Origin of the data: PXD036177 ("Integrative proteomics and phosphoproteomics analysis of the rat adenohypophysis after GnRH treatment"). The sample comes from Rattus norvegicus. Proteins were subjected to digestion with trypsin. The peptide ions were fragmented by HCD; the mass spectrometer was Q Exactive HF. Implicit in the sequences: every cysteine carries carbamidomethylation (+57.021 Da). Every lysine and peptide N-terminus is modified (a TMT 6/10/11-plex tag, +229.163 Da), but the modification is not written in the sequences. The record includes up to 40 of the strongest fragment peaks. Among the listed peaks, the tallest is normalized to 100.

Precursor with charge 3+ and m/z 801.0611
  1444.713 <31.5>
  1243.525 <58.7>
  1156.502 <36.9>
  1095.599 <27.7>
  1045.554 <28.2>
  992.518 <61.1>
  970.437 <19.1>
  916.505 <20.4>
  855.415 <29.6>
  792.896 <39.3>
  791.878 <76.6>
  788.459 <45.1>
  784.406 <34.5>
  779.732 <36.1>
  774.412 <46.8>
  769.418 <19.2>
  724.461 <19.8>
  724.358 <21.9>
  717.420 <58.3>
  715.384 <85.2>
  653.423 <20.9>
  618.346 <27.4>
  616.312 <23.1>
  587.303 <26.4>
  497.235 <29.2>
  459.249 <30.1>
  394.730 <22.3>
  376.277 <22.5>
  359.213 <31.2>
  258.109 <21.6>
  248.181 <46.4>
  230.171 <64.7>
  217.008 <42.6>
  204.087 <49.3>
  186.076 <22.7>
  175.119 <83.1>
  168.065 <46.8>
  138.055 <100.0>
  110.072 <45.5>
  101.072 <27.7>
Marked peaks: imm(Q) = 101.072 | imm(H) = 110.072 | y1 = 175.119 | whole tag = 230.171 | y3 = 459.249 | y4 = 587.303 | b3 = 618.346 | b4-CH4SO = 653.423 | b4 = 717.420 | y5 = 724.358 | b5-CH4SO = 724.461 | parent-CH4SO³⁺ = 779.732 | b5 = 788.459 | y6 = 855.415 | b6 = 916.505 | y7 = 970.437 | b7 = 1045.554 | y9 = 1156.502 | y10 = 1243.525
Top candidate: M[Oxidation]LQVAQELSGEDMHQFHR
Probability: 99%
Modified residues: oxidation on M1
Chemical formula: C99[13C]4H162N29[15N]O32S2
Mass error: +4.0 ppm
Explained intensity: 44%
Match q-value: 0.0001
Order taken from the database: M1-Q3, G10-E11, F16-H17